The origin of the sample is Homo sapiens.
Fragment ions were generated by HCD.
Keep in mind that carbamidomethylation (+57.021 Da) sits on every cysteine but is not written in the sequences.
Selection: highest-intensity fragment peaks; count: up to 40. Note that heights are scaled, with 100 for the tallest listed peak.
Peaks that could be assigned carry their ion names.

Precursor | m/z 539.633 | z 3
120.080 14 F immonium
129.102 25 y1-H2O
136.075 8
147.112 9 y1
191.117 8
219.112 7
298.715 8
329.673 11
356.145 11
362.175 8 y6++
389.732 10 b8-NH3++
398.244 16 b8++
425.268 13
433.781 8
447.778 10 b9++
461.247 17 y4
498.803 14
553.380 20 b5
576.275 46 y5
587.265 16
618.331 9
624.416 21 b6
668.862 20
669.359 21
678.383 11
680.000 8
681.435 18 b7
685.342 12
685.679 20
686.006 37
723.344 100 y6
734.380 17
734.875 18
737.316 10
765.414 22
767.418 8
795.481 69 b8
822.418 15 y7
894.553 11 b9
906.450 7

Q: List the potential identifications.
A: [+42.0106]-VKGLLAGNVFDWGAK - 90%